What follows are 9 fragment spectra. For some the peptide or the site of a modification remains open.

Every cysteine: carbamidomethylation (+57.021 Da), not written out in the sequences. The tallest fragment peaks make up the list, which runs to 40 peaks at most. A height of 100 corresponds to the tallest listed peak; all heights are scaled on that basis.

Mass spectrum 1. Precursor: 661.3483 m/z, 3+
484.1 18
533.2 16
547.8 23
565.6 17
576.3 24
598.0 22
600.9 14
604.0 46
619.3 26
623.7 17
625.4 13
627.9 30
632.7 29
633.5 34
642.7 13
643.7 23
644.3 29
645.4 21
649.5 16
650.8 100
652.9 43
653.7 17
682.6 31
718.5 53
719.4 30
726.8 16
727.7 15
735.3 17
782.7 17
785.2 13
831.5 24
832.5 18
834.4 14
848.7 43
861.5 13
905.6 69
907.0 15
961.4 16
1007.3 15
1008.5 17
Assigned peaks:
619.3: y7
718.5: y8
831.5: y9
905.6: y19++
604.0: y19+++
627.9: y20+++
576.3: b12++
632.7: b13++
682.6: b14++
861.5: b18++
719.4: y8 13C
Peptide candidates:
* TADGGEGGKHQLIVATVSGGK | 90%

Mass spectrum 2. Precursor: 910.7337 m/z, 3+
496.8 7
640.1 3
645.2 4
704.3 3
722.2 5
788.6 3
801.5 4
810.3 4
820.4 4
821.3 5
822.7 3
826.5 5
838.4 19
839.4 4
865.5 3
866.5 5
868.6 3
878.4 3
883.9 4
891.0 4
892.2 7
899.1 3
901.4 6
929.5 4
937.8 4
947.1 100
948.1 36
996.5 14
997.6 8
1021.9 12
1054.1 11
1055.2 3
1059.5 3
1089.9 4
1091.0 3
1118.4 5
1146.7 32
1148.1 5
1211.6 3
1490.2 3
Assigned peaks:
496.8: y12++
704.3: y17++
996.5: y23++
1054.1: y24++
1146.7: y27++
722.2: b7-NH3
838.4: y10 or b8
947.1: y22++ or b20++
Peptide candidates:
* M(+15.99)YQGGADVPPGAYGAGDDGPGHSAGGAGPK | 85%
* something else | 15%

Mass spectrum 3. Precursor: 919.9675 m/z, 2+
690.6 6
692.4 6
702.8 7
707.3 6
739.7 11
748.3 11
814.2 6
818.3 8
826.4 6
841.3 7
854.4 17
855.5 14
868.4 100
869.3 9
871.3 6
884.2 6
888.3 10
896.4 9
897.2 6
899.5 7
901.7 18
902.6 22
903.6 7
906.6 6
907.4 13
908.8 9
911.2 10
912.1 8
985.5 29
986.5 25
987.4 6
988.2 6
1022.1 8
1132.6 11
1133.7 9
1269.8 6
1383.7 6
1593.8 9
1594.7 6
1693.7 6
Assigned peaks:
888.3: y8
985.5: y9
1132.6: y10
1269.8: y11
1383.7: y12
692.4: y12++
707.3: b6
854.4: b7
1593.8: b14
871.3: y8-NH3
826.4: a7
911.2: prec-H2O++
1133.7: y10 13C
1594.7: b14 13C
Peptide candidates:
* NVLENHFPGEEEVVVK | 99%

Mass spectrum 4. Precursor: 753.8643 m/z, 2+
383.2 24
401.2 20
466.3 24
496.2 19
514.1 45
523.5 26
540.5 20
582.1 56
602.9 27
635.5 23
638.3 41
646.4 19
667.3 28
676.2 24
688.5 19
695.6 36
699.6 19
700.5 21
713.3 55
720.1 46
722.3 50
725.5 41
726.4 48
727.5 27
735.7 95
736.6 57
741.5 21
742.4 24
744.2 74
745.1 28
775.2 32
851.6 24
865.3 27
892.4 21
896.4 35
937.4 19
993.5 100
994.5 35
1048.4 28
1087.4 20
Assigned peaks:
638.3: y6
865.3: y8
993.5: y10
401.2: b4
514.1: b5
1087.4: b11
383.2: b4-H2O
496.2: b5-H2O
994.5: y10 13C
Peptide candidates:
* EAEAIGANIM(+15.99)ASASR | 90%

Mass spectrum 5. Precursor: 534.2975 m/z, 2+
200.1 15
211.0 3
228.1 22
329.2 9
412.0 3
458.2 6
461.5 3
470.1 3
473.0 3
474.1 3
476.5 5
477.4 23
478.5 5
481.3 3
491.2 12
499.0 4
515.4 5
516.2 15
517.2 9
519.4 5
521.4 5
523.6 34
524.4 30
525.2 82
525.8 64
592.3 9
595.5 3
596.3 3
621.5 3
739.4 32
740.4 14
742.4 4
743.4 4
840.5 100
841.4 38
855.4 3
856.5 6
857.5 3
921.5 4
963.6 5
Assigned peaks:
521.4: y4
592.3: y5
739.4: y6
840.5: y7
477.4: y8++
228.1: b2
329.2: b3
921.5: b8
211.0: b2-NH3
458.2: b4-H2O
200.1: a2
525.2: prec-H2O++
740.4: y6 13C
841.4: y7 13C
Peptide candidates:
* NLTFANFLK | 99%

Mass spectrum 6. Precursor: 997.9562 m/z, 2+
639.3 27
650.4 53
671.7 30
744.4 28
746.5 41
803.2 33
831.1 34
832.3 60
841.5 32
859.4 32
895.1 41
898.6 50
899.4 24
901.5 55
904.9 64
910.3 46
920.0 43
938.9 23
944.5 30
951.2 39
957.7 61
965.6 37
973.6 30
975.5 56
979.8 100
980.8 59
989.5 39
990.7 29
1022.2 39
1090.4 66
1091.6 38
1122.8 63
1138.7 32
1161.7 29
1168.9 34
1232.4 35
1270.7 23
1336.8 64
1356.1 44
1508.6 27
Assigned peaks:
1090.4: y9
1336.8: y11
904.9: y16++
1091.6: y9 13C
Peptide candidates:
* VSTGNSLDMTPQDEEMIK | 60%
* something else | 40%

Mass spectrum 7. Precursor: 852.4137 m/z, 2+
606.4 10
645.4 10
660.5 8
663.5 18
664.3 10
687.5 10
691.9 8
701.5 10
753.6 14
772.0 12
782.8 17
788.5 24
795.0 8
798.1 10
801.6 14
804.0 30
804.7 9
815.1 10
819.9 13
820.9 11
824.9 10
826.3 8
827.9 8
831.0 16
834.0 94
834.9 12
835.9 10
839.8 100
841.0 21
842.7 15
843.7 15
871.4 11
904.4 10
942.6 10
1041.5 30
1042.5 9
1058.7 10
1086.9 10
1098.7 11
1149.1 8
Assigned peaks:
606.4: y5
663.5: y6
904.4: y9
871.4: b10
942.6: b11
1041.5: b12
1098.7: b13
843.7: prec-H2O++
664.3: y6 13C
1042.5: b12 13C
Peptide candidates:
* (+42.01)-SAGVEATAAAAVGTESNR | 90%

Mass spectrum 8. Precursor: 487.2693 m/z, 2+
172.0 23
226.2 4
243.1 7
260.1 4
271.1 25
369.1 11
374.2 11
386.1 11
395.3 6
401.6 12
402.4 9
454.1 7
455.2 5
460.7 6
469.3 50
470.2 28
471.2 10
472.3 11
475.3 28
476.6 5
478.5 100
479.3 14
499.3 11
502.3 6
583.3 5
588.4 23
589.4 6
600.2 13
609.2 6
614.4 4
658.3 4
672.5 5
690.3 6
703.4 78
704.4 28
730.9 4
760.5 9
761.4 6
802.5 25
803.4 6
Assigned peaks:
260.1: y2
374.2: y3
475.3: y4
588.4: y5
703.4: y6
802.5: y7
172.0: b2
271.1: b3
386.1: b4
499.3: b5
600.2: b6
369.1: b4-NH3
583.3: b6-NH3
478.5: prec-H2O++
589.4: y5 13C
704.4: y6 13C
803.4: y7 13C
Peptide candidates:
* GNVDLTNIK | 99%

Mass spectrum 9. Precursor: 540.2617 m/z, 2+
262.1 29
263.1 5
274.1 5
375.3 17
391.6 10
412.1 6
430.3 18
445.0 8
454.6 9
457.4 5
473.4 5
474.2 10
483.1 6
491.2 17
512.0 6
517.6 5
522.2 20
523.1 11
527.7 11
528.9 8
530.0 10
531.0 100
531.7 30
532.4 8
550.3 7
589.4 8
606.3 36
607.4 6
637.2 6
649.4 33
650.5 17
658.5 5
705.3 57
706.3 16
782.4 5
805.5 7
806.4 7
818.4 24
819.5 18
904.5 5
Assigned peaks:
491.2: y4
606.3: y5
705.3: y6
818.4: y7
262.1: b2
375.3: b3
474.2: b4
589.4: b5
457.4: b4-NH3
531.0: prec-H2O++
607.4: y5 13C
706.3: y6 13C
Peptide candidates:
* FNIVDYHTA | 99%

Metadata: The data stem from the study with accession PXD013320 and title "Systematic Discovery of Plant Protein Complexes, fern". In terms of species, the sample is from Ceratopteris richardii. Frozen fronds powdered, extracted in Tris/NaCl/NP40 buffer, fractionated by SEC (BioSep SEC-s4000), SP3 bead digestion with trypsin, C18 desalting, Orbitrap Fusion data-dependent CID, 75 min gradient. Digest: trypsin. Spectra from Orbitrap Fusion. Low-resolution MS/MS; allow 0.5 m/z on fragment masses.